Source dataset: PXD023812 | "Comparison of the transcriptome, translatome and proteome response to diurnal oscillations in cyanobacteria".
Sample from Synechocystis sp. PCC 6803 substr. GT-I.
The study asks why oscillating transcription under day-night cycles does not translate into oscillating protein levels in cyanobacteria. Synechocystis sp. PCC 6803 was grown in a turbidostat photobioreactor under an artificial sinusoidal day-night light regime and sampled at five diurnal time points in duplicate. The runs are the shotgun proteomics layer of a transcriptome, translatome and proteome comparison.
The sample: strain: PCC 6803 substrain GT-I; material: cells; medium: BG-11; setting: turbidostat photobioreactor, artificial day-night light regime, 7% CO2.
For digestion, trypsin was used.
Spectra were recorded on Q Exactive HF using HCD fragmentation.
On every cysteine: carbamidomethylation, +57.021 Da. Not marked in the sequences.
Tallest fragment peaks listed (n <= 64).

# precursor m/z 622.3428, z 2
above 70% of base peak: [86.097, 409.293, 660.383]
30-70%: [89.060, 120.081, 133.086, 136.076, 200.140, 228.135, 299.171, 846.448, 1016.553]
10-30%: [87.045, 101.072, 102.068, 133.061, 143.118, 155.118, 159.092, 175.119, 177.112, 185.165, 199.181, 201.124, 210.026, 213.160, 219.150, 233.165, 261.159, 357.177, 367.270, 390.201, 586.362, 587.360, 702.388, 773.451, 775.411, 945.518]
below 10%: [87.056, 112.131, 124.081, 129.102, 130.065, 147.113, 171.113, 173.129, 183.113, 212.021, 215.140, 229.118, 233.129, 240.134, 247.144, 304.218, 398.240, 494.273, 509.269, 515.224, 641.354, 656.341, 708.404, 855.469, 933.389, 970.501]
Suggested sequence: NLAVADPFAVAR
Reliability: high, 99%
PTMs: none | Molecular formula: C56H90N16O16 | Monoisotopic mass: 1242.6721 Da | Explained intensity: 46% | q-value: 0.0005 | Taxon: Synechocystis sp. | Order taken from the database: N1-L2, P7-A11
What each peak is:
86.097 imm L/I
660.383 y6
200.140 a2
228.135 b2
1016.553 y10
299.171 b3
120.081 imm F
846.448 y8
945.518 y9
175.119 y1
775.411 y7
143.118 internal AV-CO
357.177 internal AVAD
171.113 internal AV
398.240 b4
87.056 a1